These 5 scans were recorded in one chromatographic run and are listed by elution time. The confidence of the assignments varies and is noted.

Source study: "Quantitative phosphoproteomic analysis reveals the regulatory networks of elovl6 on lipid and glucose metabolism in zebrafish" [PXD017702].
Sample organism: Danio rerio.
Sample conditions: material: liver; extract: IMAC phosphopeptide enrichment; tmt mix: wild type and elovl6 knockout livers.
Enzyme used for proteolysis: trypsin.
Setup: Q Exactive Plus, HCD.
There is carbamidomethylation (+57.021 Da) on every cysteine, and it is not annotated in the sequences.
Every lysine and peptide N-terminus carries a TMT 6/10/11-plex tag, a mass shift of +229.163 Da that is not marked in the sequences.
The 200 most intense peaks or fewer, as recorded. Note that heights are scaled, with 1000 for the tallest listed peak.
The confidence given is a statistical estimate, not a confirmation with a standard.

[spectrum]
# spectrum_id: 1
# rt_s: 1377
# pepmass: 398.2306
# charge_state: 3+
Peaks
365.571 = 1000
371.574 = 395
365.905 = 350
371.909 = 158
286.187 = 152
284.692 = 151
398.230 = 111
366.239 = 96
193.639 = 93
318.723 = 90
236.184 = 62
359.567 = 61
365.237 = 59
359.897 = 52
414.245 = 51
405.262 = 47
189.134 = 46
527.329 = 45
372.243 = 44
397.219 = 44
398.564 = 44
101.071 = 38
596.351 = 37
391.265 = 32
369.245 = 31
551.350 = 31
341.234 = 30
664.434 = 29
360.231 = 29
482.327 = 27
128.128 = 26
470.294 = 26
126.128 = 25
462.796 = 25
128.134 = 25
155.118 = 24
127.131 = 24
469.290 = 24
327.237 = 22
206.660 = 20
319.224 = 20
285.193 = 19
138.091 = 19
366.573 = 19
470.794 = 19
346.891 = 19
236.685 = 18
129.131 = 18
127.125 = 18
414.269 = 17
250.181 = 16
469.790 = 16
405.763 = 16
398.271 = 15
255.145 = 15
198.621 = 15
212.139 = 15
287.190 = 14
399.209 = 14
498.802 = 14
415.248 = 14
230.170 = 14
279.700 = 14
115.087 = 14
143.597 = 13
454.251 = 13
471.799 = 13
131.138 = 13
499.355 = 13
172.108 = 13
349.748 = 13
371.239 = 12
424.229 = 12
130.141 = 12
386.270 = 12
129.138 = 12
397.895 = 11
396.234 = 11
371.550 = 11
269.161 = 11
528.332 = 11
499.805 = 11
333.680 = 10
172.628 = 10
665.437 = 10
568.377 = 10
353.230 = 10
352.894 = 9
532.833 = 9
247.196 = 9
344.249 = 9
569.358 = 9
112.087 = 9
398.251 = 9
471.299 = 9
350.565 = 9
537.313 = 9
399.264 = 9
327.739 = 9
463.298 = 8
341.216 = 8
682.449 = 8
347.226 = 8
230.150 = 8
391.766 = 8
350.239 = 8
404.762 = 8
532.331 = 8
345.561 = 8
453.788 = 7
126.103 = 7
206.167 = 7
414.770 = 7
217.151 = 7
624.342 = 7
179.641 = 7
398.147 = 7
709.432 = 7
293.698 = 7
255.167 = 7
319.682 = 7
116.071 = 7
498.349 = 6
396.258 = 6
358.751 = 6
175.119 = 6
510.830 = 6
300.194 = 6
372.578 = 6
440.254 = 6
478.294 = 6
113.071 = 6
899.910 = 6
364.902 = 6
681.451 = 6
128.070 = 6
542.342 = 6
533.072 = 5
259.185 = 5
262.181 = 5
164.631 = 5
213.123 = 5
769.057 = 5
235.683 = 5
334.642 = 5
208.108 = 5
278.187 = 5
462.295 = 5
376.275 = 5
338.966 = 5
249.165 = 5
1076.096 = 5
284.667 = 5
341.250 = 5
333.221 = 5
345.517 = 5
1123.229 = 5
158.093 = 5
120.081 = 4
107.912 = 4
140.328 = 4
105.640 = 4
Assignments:
365.571  p-H3PO4³⁺
365.905  p-H3PO4³⁺ isotope
284.692  b3-H3PO4²⁺
398.230  p³⁺
366.239  p-H3PO4³⁺ 2nd isotope
193.639  b1²⁺
527.329  y5
398.564  p³⁺ isotope
596.351  y6-H3PO4
482.327  b2-NH3
128.128  tag reporter
126.128  tag reporter
128.134  tag reporter
127.131  tag reporter
285.193  b3-H3PO4²⁺ isotope
366.573  p-H3PO4³⁺ 3rd isotope
129.131  tag reporter
127.125  tag reporter
250.181  b2²⁺
230.170  cleaved tag
131.138  tag reporter
499.355  b2
130.141  tag reporter
386.270  b1
129.138  tag reporter
528.332  y5 isotope
333.680  b3²⁺
568.377  b3-H3PO4
112.087  Imm-R-NH3
709.432  y7-H3PO4
175.119  y1
158.093  y1-NH3
Peptide candidates:
1) RLS(+79.97)APALR [0.80]
2) none of these [0.20]

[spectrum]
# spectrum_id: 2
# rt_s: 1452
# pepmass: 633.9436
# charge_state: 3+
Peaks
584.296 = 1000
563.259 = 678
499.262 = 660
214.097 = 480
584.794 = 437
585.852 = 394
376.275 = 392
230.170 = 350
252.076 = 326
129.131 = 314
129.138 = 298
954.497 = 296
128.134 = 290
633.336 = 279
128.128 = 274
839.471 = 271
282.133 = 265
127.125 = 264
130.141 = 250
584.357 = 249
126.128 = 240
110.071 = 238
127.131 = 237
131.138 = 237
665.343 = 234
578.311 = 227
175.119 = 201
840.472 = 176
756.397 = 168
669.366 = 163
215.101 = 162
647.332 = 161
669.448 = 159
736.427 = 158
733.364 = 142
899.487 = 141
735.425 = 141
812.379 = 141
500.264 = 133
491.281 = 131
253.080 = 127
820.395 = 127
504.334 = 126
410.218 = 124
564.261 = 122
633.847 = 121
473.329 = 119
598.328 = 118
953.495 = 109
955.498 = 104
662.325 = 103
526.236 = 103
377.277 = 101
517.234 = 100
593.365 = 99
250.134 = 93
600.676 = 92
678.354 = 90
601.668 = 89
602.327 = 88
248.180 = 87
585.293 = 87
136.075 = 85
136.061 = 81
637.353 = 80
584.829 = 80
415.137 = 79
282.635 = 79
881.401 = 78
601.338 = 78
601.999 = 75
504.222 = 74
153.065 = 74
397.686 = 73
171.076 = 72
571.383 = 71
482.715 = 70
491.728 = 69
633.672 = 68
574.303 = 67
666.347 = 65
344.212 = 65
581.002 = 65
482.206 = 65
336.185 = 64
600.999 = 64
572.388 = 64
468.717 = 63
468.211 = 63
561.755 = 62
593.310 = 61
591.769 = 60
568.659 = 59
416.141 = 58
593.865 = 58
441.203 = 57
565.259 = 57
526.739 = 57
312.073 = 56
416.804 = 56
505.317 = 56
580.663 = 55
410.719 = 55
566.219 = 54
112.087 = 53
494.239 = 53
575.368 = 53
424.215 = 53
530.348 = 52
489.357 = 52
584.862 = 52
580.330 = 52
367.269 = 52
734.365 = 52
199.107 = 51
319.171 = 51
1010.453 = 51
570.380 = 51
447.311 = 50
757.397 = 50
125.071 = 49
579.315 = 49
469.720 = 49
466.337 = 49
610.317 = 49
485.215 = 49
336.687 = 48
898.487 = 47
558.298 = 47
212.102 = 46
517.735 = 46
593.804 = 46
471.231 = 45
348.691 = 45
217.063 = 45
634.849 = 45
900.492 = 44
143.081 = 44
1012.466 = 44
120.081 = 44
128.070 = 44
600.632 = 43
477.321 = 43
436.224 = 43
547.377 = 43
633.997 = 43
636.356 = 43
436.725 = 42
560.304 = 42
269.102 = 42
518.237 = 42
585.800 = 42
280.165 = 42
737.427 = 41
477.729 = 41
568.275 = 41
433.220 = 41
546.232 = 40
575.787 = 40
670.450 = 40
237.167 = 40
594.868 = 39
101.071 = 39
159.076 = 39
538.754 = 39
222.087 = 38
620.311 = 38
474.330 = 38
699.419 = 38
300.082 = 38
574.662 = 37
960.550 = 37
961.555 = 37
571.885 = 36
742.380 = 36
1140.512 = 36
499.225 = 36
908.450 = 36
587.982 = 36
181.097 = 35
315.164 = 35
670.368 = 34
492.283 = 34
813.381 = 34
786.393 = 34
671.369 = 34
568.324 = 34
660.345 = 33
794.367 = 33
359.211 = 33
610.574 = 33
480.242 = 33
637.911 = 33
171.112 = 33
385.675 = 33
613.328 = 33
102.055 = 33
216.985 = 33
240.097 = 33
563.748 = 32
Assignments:
563.259  y5
499.262  y5-CH4SO
230.170  cleaved tag
129.131  tag reporter
129.138  tag reporter
128.134  tag reporter
128.128  tag reporter
282.133  y5²⁺
127.125  tag reporter
130.141  tag reporter
126.128  tag reporter
127.131  tag reporter
131.138  tag reporter
665.343  b4
578.311  b3
175.119  y1
756.397  y8-CH4SO
669.366  y7-CH4SO
647.332  b4-H2O
733.364  y7
812.379  b5
500.264  y5-CH4SO isotope
491.281  b2
820.395  y8
564.261  y5 isotope
598.328  y6-CH4SO
662.325  y6
250.134  y5-CH4SO²⁺
637.353  a4
282.635  y5²⁺ isotope
881.401  b6-H3PO4
666.347  b4 isotope
344.212  b1
112.087  Imm-R-NH3
734.365  y7 isotope
319.171  y3
757.397  y8-CH4SO isotope
579.315  b3 isotope
120.081  Imm-F
560.304  b3-H2O
546.232  y5-NH3
1140.512  b9-H3PO4
670.368  y7-CH4SO isotope
492.283  b2 isotope
813.381  b5 isotope
794.367  b5-H2O
Peptide candidates:
1) NFSSM(+15.99)S(+79.97)TSAVPM(+15.99)GSR [0.90]
2) NFSSM(+15.99)ST(+79.97)SAVPM(+15.99)GSR [0.10]
The peaks do not settle the modification site.

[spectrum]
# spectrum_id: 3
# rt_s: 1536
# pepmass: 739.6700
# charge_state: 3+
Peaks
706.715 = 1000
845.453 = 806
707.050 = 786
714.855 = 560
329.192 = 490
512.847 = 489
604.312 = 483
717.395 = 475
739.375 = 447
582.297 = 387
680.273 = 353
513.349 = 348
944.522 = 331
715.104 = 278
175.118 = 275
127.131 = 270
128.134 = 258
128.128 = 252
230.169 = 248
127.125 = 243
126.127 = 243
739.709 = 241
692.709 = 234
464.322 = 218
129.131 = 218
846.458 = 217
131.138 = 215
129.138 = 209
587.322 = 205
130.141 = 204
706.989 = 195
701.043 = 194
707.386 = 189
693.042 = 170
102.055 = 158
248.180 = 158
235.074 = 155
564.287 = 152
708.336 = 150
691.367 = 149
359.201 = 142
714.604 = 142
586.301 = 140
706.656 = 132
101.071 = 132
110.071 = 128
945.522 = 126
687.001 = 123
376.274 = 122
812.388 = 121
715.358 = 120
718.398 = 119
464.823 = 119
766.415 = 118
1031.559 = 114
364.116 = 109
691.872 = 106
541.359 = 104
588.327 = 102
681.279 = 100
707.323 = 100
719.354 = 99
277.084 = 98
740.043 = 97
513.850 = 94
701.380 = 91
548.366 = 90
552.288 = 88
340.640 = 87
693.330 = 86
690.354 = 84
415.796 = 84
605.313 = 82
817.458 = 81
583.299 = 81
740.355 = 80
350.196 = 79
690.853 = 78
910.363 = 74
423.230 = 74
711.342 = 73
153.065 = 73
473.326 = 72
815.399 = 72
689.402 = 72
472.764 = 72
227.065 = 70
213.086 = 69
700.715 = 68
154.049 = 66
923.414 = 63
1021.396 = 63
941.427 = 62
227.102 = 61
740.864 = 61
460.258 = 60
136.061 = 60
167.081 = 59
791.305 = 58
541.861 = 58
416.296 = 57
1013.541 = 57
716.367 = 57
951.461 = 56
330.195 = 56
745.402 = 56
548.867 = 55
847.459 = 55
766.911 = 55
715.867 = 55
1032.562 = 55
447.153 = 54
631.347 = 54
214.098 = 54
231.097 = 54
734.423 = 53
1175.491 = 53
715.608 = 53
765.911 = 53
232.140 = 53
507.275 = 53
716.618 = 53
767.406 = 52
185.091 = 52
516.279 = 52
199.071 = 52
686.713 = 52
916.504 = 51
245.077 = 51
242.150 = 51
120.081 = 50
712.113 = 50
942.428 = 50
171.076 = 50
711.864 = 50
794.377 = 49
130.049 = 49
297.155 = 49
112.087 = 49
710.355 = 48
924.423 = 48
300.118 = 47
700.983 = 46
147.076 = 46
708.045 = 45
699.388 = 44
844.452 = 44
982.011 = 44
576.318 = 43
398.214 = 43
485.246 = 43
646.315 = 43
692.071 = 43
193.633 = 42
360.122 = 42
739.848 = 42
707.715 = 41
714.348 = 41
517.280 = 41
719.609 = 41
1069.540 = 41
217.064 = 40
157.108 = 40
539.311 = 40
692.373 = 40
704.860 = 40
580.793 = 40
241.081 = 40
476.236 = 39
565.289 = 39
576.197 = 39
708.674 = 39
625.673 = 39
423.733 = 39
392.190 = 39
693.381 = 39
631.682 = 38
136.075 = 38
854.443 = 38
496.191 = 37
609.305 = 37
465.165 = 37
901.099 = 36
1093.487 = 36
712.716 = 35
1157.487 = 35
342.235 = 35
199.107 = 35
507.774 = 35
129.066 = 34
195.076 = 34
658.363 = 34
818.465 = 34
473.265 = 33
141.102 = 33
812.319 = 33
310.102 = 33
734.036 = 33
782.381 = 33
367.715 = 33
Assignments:
845.453  b6
329.192  y3
604.312  b4
717.395  b5
582.297  y6-H3PO4
680.273  y6
944.522  b7
175.118  y1
127.131  tag reporter
128.134  tag reporter
128.128  tag reporter
230.169  cleaved tag
127.125  tag reporter
126.127  tag reporter
129.131  tag reporter
846.458  b6 isotope
131.138  tag reporter
129.138  tag reporter
130.141  tag reporter
102.055  Imm-E
586.301  b4-H2O
101.071  Imm-Q
945.522  b7 isotope
812.388  y8-H3PO4
718.398  b5 isotope
1031.559  b8
364.116  int. SM(+15.99)E
681.279  y6 isotope
340.640  y6²⁺
605.313  b4 isotope
817.458  a6
583.299  y6-H3PO4 isotope
910.363  y8
711.342  y7-H3PO4
689.402  a5
1021.396  y9-H2O
941.427  y9-H3PO4
460.258  b2
791.305  y7-H2O
1013.541  b8-H2O
330.195  y3 isotope
847.459  b6 2nd isotope
1032.562  b8 isotope
1175.491  y11-H3PO4
232.140  y2
942.428  y9-H3PO4 isotope
112.087  Imm-R-NH3
699.388  b5-H2O
576.318  a4
398.214  y4-H3PO4
485.246  y5-H3PO4
157.108  y1-H2O
496.191  y4
465.165  int. SM(+15.99)ET
818.465  a6 isotope
Peptide candidates:
1) TEGSLQVSM(+15.99)ETEPSS(+79.97)PGR [0.90]
2) TEGSLQVSM(+15.99)ETEPS(+79.97)SPGR [0.10]
The peaks do not settle the modification site.

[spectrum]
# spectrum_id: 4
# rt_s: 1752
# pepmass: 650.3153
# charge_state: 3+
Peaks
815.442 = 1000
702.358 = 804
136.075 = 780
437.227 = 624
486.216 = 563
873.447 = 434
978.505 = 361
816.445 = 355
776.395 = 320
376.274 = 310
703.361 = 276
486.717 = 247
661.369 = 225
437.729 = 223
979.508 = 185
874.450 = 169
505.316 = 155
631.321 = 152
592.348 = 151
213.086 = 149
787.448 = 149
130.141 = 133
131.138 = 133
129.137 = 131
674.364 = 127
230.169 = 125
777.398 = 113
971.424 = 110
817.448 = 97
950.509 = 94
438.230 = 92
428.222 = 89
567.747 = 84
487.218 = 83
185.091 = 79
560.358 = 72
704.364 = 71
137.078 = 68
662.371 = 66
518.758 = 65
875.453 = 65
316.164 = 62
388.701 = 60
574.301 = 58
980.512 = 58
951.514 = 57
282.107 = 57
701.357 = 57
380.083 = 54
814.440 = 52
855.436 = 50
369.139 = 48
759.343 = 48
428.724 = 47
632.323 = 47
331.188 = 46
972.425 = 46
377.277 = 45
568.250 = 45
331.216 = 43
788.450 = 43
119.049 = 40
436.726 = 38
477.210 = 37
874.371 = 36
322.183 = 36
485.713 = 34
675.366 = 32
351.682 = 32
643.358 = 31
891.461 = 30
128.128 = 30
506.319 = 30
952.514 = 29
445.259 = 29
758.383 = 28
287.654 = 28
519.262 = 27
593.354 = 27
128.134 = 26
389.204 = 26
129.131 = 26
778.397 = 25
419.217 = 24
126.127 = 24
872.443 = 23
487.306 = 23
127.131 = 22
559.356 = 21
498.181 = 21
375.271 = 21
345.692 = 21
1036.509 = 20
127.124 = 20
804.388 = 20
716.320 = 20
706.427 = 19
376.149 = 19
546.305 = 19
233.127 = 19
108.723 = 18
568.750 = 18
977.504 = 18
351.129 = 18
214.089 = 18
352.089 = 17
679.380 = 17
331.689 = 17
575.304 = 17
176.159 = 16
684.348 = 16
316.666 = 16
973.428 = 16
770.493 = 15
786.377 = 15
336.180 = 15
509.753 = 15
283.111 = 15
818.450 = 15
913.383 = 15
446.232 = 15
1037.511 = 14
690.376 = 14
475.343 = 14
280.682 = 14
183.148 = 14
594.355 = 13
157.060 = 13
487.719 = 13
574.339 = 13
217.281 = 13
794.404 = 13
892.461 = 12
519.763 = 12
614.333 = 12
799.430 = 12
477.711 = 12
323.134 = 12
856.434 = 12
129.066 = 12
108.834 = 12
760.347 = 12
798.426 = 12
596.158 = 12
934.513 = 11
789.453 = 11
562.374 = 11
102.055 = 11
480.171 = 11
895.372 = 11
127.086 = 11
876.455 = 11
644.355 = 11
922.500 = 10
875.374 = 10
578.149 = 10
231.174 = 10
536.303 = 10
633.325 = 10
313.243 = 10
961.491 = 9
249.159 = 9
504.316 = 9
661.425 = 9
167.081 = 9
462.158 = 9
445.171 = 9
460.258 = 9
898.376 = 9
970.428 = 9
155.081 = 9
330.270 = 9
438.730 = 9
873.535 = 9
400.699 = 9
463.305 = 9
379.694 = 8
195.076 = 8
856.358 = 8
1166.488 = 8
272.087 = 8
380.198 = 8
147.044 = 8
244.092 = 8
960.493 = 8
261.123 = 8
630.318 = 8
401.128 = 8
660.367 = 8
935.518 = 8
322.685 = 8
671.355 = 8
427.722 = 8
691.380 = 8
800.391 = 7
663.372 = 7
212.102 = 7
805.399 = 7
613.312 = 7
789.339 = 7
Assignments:
815.442  b6
702.358  b5
136.075  Imm-Y
437.227  y6-H3PO4²⁺
486.216  y6²⁺
873.447  y6-H3PO4
978.505  b7
816.445  b6 isotope
776.395  y5-H3PO4
376.274  y1
703.361  b5 isotope
486.717  y6²⁺ isotope
661.369  y4-H3PO4
437.729  y6-H3PO4²⁺ isotope
979.508  b7 isotope
874.450  y6-H3PO4 isotope
505.316  y2
631.321  b4
592.348  y3
213.086  int. PD
787.448  a6
130.141  tag reporter
131.138  tag reporter
129.137  tag reporter
674.364  a5
230.169  cleaved tag
777.398  y5-H3PO4 isotope
971.424  y6
817.448  b6 2nd isotope
950.509  a7
438.230  y6-H3PO4²⁺ 2nd isotope
567.747  y7²⁺
487.218  y6²⁺ 2nd isotope
185.091  int. PD-CO
704.364  b5 2nd isotope
137.078  Imm-Y isotope
662.371  y4-H3PO4 isotope
518.758  y7-H3PO4²⁺
875.453  y6-H3PO4 2nd isotope
388.701  y5-H3PO4²⁺
574.301  b3
980.512  b7 2nd isotope
951.514  a7 isotope
380.083  int. PDS(+79.97)
759.343  y4
632.323  b4 isotope
331.188  y4-H3PO4²⁺
972.425  y6 isotope
377.277  y1 isotope
568.250  y7²⁺ isotope
331.216  b1
788.450  a6 isotope
477.210  y6-H2O²⁺
874.371  y5
675.366  a5 isotope
128.128  tag reporter
506.319  y2 isotope
952.514  a7 2nd isotope
445.259  b2
519.262  y7-H3PO4²⁺ isotope
593.354  y3 isotope
128.134  tag reporter
389.204  y5-H3PO4²⁺ isotope
129.131  tag reporter
778.397  y5-H3PO4 2nd isotope
126.127  tag reporter
487.306  y2-H2O
127.131  tag reporter
1036.509  y7-H3PO4
127.124  tag reporter
376.149  int. YPD
546.305  a3
233.127  int. YP-CO
568.750  y7²⁺ 2nd isotope
214.089  int. PD isotope
331.689  y4-H3PO4²⁺ isotope
575.304  b3 isotope
684.348  b5-H2O
973.428  y6 2nd isotope
818.450  b6 3rd isotope
1037.511  y7-H3PO4 isotope
594.355  y3 2nd isotope
487.719  y6²⁺ 3rd isotope
574.339  y3-H2O
519.763  y7-H3PO4²⁺ 2nd isotope
477.711  y6-H2O²⁺ isotope
129.066  int. GA
760.347  y4 isotope
596.158  int. PDS(+79.97)SE
789.453  a6 2nd isotope
102.055  Imm-E
876.455  y6-H3PO4 3rd isotope
875.374  y5 isotope
231.174  cleaved tag isotope
633.325  b4 2nd isotope
961.491  b7-H2O isotope
438.730  y6-H3PO4²⁺ 3rd isotope
856.358  y5-H2O
244.092  int. NE
960.493  b7-H2O
261.123  int. YP
663.372  y4-H3PO4 2nd isotope
613.312  b4-H2O
Peptide candidates:
1) TNEGALYPDS(+79.97)SEK [0.95]

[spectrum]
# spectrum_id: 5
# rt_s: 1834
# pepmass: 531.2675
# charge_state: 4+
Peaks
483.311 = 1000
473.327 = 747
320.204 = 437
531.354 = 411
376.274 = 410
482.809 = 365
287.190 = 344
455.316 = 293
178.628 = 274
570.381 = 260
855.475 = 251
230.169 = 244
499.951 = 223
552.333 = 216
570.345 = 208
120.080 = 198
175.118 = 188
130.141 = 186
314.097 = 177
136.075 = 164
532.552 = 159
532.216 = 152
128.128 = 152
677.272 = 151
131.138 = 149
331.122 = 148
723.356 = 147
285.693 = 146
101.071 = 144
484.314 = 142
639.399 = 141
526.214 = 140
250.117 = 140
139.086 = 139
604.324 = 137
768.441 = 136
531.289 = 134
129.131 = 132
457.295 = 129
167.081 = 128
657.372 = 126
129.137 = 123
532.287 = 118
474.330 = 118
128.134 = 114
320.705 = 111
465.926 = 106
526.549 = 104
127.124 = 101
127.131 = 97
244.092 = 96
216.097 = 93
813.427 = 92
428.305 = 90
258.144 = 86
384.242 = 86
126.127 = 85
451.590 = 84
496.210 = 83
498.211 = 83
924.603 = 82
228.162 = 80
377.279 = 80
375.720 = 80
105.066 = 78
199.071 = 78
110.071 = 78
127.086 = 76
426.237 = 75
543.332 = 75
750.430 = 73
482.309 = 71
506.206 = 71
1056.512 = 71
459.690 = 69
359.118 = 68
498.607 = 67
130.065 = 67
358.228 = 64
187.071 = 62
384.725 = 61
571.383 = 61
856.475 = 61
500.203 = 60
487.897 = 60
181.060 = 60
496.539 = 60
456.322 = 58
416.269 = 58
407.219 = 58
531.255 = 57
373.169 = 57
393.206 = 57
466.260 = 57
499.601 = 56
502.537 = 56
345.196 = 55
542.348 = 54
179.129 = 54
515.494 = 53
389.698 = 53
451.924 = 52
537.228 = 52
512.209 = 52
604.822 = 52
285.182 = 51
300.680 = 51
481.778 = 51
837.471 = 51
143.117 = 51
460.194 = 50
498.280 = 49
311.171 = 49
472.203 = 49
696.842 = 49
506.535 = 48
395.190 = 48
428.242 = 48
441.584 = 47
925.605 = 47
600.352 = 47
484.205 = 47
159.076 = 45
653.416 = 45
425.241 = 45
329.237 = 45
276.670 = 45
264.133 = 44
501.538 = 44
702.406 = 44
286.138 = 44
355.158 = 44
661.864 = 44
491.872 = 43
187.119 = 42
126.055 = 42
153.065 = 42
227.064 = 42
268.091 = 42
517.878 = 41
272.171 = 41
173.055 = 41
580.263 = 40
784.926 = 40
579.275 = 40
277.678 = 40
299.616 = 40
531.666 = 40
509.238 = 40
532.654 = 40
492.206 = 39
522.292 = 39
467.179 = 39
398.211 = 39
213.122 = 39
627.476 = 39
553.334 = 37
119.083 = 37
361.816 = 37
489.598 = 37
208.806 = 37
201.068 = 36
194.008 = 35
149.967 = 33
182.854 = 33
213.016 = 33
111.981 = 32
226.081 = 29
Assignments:
483.311  b3
473.327  y2
320.204  y4-H3PO4²⁺
376.274  y1
287.190  b1
455.316  a3
570.381  y3
855.475  y6-H3PO4
230.169  cleaved tag
552.333  b4-H2O
570.345  b4
130.141  tag reporter
128.128  tag reporter
131.138  tag reporter
331.122  int. SQD
285.693  y3²⁺
101.071  Imm-Q
484.314  b3 isotope
639.399  y4-H3PO4
768.441  y5-H3PO4
129.131  tag reporter
129.137  tag reporter
474.330  y2 isotope
128.134  tag reporter
320.705  y4-H3PO4²⁺ isotope
127.124  tag reporter
127.131  tag reporter
244.092  int. QD
216.097  int. SQ
813.427  b6
258.144  int. GIS
384.242  b2
126.127  tag reporter
377.279  y1 isotope
1056.512  b9
359.118  int. DADG
187.071  int. DA
384.725  y5-H3PO4²⁺
571.383  y3 isotope
856.475  y6-H3PO4 isotope
456.322  a3 isotope
373.169  int. DGIS
542.348  a4
428.242  y6-H3PO4²⁺
159.076  int. DA-CO
286.138  int. DGI
173.055  int. DG
553.334  b4-H2O isotope
Peptide candidates:
1) GPVSQDADGISES(+79.97)PPK [0.99]